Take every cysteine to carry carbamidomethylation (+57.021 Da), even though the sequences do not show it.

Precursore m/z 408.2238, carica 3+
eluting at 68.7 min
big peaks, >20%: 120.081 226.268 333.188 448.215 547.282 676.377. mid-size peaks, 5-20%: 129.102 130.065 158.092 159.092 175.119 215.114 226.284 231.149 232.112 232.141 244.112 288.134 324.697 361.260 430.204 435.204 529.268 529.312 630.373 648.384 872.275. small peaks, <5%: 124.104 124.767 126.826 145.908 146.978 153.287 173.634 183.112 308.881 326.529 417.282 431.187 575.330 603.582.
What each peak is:
- immonium F, 120.081
- y1-NH3, 158.092
- immonium W, 159.092
- y1, 175.119
- y2-NH3, 215.114
- y2, 232.141
- int(TW), 288.134
- y3, 333.188
- y4-H2O, 430.204
- y4-NH3, 431.187
- int(TWF), 435.204
- y4, 448.215
- y5-H2O, 529.268
- b4, 529.312
- y5, 547.282
- a5, 648.384
- b5, 676.377
Leading candidate: KLTWFVDTGR
P(correct): 99%
Molecular formula: C57H87N15O15 | Bond coverage: 6 of 9 | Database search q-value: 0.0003 | From protein: glutamate--tRNA ligase (CHLRE_11g467547v5, A8JF35) | Residues: 479-488 | Organism: Chlamydomonas reinhardtii | Observed mass: 1221.650 Da | Order taken from the database: K1-W4

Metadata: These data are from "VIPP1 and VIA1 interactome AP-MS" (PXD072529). The study covers Synechocystis sp. PCC 6803 and Chlamydomonas reinhardtii. Sample details: extract: co-immunoprecipitation eluate, in-gel trypsin digest. Proteins were proteolysed with trypsin. Spectra were acquired by HCD fragmentation.